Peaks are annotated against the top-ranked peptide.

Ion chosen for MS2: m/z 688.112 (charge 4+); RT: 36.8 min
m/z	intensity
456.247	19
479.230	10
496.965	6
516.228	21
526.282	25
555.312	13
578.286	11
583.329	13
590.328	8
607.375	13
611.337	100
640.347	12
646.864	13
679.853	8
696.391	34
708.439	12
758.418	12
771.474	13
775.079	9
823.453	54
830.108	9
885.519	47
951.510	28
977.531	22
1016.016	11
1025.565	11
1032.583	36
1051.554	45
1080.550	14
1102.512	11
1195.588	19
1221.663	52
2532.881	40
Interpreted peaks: b9^2 = 526.282, y5 = 607.375, b11^2 = 611.337, b13^2 = 696.391, y6 = 708.439, y7 = 823.453, y8 = 951.510, b9 = 1051.554, y9 = 1080.550, y10 = 1195.588, b11 = 1221.663
Suggested sequence: KPAHLFLDEIGVAYDEQDTYVVVK (probable)
Cleavages seen: 9 of 23; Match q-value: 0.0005; Source protein: Thiamine thiazole synthase, chloroplastic (THI1, Q38814); Taxon: Arabidopsis thaliana; Measured neutral mass: 2748.419 Da; Residues whose order the peaks leave open: K1-E9, I10-G11, V12-A13, Y20-K24

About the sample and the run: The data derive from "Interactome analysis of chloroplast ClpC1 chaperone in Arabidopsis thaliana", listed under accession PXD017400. Sample species: Arabidopsis thaliana. The sample: material: rosette leaf, StrepTactin affinity eluate. Enzymatic digestion was performed using trypsin. Mass spectrometer: Q Exactive.